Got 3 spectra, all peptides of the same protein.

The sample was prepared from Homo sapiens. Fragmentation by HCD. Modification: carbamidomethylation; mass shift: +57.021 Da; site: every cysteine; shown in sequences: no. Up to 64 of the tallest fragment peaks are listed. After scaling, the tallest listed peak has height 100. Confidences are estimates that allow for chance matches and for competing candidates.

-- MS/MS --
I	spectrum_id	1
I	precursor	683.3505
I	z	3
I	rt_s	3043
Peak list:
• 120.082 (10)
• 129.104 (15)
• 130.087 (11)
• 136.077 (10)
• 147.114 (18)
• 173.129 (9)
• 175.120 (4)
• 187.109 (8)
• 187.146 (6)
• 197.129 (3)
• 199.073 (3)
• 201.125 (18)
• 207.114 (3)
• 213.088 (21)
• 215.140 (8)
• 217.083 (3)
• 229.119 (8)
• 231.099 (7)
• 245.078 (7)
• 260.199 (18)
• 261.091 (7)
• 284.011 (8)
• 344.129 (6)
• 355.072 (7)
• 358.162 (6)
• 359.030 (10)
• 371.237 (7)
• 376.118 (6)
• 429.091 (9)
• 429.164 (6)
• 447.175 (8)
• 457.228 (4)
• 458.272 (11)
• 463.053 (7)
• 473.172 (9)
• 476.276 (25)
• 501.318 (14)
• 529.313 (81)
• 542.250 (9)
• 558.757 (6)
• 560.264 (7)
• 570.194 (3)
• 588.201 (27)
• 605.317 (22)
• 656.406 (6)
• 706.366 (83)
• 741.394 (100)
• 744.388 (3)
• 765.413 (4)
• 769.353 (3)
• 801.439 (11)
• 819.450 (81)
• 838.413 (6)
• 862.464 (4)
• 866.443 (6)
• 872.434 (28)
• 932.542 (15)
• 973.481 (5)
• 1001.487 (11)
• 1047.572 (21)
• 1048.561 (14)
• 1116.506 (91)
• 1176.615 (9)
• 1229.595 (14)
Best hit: RITSAPDMEDILTESEIK (secure, 99%)
What each peak is: b7 at 741.394; b10 at 1116.506; y6 at 706.366; b5 at 529.313; y7 at 819.450; b8 at 872.434; internal PDMED at 588.201; y4 at 476.276; y5 at 605.317; internal PD at 213.088; y9 at 1047.572; y1 at 147.114; y2 at 260.199; internal DI-CO at 201.125; y8 at 932.542; y1-H2O at 129.104; a5 at 501.318; b11 at 1229.595; b9 at 1001.487; b4 at 458.272; y1-NH3 at 130.087; y7-H2O at 801.439; internal PDME at 473.172; y10 at 1176.615; internal TESE at 447.175; internal IT at 215.140; internal DI at 229.119; b3 at 371.237; internal ME at 261.091; internal ED at 245.078; internal TE at 231.099; b10^2 at 558.757; internal DME at 376.118; internal EDI at 358.162; internal PDM at 344.129; internal IT-CO at 187.146; a9 at 973.481; internal ES at 217.083; internal IT-H2O at 197.129; internal ES-H2O at 199.073

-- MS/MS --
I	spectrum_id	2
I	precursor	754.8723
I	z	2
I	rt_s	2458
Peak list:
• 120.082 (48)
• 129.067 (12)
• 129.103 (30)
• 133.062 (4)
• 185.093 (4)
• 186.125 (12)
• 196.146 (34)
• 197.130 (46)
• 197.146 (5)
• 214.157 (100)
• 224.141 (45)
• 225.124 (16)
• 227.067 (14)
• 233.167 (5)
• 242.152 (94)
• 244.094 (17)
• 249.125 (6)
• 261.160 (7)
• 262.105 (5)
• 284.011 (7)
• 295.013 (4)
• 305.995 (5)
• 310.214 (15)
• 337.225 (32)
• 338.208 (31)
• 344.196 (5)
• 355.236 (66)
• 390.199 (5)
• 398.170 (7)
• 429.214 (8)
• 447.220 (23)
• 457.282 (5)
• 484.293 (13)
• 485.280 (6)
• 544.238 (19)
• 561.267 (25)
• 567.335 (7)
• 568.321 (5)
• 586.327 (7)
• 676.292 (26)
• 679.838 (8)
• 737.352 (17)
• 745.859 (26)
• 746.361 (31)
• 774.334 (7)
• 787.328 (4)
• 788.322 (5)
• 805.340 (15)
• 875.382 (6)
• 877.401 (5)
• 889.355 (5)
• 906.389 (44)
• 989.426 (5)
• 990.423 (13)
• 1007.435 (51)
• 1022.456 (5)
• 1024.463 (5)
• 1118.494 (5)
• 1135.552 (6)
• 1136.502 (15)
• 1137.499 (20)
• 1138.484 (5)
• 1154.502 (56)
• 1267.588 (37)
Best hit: QLIFTTEDNGKEN (secure, 99%)
What each peak is: a2 at 214.157; b2 at 242.152; b3 at 355.236; y10 at 1154.502; y9 at 1007.435; imm. F at 120.082; b2-H2O at 224.141; y8 at 906.389; y11 at 1267.588; b3-H2O at 337.225; prec-NH3^2 at 746.361; b3-NH3 at 338.208; y6 at 676.292; prec-H2O^2 at 745.859; y5 at 561.267; y4 at 447.220; y10-H2O 13C at 1137.499; y5-NH3 at 544.238; y2-H2O at 244.094; b2-NH3 at 225.124; y7 at 805.340; y10-H2O at 1136.502; b4-H2O at 484.293; internal GK at 186.125; y4-H2O at 429.214; b12-H2O^2 at 679.838; internal IF at 261.160; b5-NH3 at 586.327; b4-NH3 at 485.280; internal FT at 249.125; internal IF-CO at 233.167; y8-NH3 at 889.355; y3 at 390.199; y2 at 262.105; y9-H2O at 989.426; y1 at 133.062; y7-H2O at 787.328

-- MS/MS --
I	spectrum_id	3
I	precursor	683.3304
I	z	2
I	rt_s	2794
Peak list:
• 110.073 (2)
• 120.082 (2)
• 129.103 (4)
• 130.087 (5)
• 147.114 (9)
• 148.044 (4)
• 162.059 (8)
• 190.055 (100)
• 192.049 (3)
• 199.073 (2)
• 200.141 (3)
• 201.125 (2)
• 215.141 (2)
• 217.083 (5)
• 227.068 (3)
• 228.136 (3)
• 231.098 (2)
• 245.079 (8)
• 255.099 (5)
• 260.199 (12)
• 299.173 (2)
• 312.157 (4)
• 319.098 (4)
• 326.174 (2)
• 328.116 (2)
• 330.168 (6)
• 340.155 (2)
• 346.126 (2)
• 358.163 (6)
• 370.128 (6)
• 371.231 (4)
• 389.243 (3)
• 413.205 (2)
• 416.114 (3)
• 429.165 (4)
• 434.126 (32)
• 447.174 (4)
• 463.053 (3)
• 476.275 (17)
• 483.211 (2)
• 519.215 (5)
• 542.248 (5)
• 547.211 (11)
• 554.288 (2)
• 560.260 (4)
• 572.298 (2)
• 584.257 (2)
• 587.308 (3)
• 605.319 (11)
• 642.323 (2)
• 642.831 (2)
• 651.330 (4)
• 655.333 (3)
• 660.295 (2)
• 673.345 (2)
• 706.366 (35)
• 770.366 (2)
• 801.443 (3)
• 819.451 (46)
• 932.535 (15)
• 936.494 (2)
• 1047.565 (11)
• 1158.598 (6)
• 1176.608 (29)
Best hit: [+42.0106]-M[+15.9949]EDILTESEIK (secure, 99%)
What each peak is: b1 at 190.055; y7 at 819.451; y6 at 706.366; b3 at 434.126; y10 at 1176.608; y4 at 476.275; y8 at 932.535; y2 at 260.199; y5 at 605.319; y9 at 1047.565; b4 at 547.211; y1 at 147.114; a1 at 162.059; internal ED at 245.079; internal EDI at 358.163; b3-CH4SO at 370.128; internal SEI at 330.168; y10-H2O at 1158.598; a4 at 519.215; b2-CH4SO at 255.099; y1-NH3 at 130.087; internal ES at 217.083; prec-CH4SO^2 at 651.330; internal SEI-H2O at 312.157; y1-H2O at 129.103; y3-H2O at 371.231; internal TESE at 447.174; b2 at 319.098; y7-H2O at 801.443; b3-H2O at 416.114; y3 at 389.243; y5-H2O at 587.308; internal ED-H2O at 227.068; internal ES-H2O at 199.073; internal ESE at 346.126; b5 at 660.295; internal LT at 215.141; internal TE at 231.098; b4-CH4SO at 483.211; internal ESE-H2O at 328.116; internal EDI-H2O at 340.155

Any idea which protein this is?
Translin-associated protein X (TSNAX, Q99598).

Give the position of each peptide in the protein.
RITSAPDMEDILTESEIK (76-93), MEDILTESEIK (83-93), QLIFTTEDNGKEN (151-163).

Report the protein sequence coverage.
11% coverage, from 31 of 290 residues.